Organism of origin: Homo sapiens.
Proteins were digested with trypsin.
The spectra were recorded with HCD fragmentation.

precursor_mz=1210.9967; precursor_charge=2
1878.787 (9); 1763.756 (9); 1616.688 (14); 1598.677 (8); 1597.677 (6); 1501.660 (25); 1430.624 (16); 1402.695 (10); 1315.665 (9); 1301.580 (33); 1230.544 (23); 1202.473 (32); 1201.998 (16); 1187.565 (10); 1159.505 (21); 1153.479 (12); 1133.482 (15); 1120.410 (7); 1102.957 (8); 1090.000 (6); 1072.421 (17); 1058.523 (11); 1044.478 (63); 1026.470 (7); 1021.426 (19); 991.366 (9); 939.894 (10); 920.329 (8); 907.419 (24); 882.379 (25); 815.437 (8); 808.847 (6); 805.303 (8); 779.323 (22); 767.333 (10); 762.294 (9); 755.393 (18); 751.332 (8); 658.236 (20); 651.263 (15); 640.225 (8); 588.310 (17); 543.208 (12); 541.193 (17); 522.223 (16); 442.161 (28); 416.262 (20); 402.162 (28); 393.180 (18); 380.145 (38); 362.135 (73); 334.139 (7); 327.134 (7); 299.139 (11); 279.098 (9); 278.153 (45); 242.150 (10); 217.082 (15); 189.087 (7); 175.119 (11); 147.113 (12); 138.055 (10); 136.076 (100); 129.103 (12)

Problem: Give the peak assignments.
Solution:
mz,ion
147.113,y1 +K
278.153,y2 +M
393.180,y3 +D
522.223,y4 +E
651.263,y5 +E
779.323,y6 +Q
907.419,y7 +K
1044.478,y8 +H
1159.505,y9 +D
1230.544,y10 +A
1301.580,y11 +A
1430.624,y12 +E
1501.660,y13 +A
751.332,y13(2+)
1616.688,y14 +D
808.847,y14(2+)
1763.756,y15 +F
882.379,y15(2+)
1878.787,y16 +D
939.894,y16(2+)
1021.426,y17(2+) +Y
1102.957,y18(2+) +Y
1153.479,y19(2+) +T
217.082,b2 +DT
380.145,b3 +Y
543.208,b4 +Y
658.236,b5 +D
805.303,b6 +F
920.329,b7 +D
991.366,b8 +A
1120.410,b9 +E
1072.421,b18(2+)
129.103,y1-H2O
762.294,y6-NH3
1026.470,y8-H2O
1598.677,y14-H2O
362.135,b3-H2O
640.225,b5-H2O
189.087,a2
1201.998,prec-H2O(2+)
1202.473,prec-NH3(2+)
279.098,internal YD
299.139,internal YY-CO
327.134,internal YY
334.139,internal FDA
442.161,internal YYD
541.193,internal YDFD
136.076,immonium Y

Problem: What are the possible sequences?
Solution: DTYYDFDAEAADHKQEEDMK (0.99)

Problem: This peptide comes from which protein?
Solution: Transcription elongation factor SPT6 (SUPT6H, Q7KZ85), residues 1298 to 1317.

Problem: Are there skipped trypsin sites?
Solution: No cut occurred after K14, so the count is 1.